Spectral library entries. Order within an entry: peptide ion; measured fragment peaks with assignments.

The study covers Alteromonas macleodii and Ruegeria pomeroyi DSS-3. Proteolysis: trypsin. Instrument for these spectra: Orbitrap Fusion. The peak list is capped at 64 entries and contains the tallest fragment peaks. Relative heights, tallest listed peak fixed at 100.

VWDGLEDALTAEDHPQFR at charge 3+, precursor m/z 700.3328
mass 155.0811 | rel 8 | ann int(TA-H2O)
mass 157.1334 | rel 9 | ann int(AL-CO)
mass 159.0913 | rel 34 | ann immonium W
mass 170.0595 | rel 8
mass 171.1122 | rel 12 | ann int(GL)
mass 173.0917 | rel 10 | ann int(TA)
mass 175.1186 | rel 17 | ann y1
mass 185.1280 | rel 11 | ann int(AL)
mass 187.0861 | rel 33
mass 199.1801 | rel 100
mass 200.1388 | rel 16
mass 204.1337 | rel 23
mass 227.1748 | rel 67
mass 228.1331 | rel 9
mass 242.1492 | rel 13
mass 258.1615 | rel 45 | ann a2
mass 272.1234 | rel 9
mass 285.0869 | rel 16
mass 286.1577 | rel 25 | ann b2
mass 298.2116 | rel 9
mass 299.1349 | rel 7
mass 300.1553 | rel 8 | ann int(GLE)
mass 302.1142 | rel 13 | ann int(WD)
mass 303.2021 | rel 14
mass 316.1134 | rel 12 | ann int(EDA)
mass 355.2333 | rel 8
mass 359.1330 | rel 8 | ann int(WDG)
mass 415.1818 | rel 9 | ann int(DGLE)
mass 416.2878 | rel 10
mass 487.3234 | rel 13
mass 488.7384 | rel 12
mass 547.2983 | rel 69 | ann y4
mass 550.7591 | rel 13 | ann y9++
mass 558.3608 | rel 15
mass 601.2397 | rel 9
mass 607.2982 | rel 9 | ann y10++
mass 642.8160 | rel 10 | ann y11++
mass 671.4427 | rel 11
mass 684.3571 | rel 76 | ann y5
mass 735.3639 | rel 17
mass 755.8445 | rel 7 | ann y13-H2O++
mass 764.8546 | rel 14 | ann y13++
mass 786.4763 | rel 16
mass 799.3851 | rel 14 | ann y6
mass 800.3995 | rel 8
mass 849.9049 | rel 10 | ann y15++
mass 850.4037 | rel 12 | ann y15++ 13C
mass 857.5109 | rel 24
mass 871.4481 | rel 8
mass 879.4180 | rel 9
mass 907.4189 | rel 14 | ann y16++
mass 928.4268 | rel 24 | ann y7
mass 958.5694 | rel 16
mass 976.4690 | rel 20
mass 999.4620 | rel 33
mass 1045.5918 | rel 10
mass 1100.5103 | rel 57
mass 1102.6156 | rel 32
mass 1173.6450 | rel 51
mass 1213.5906 | rel 21 | ann y10
mass 1284.6288 | rel 10 | ann y11
mass 1285.6508 | rel 7
mass 1399.6652 | rel 8 | ann y12
mass 1400.6637 | rel 9 | ann y12 13C
Confidence in the match: almost certain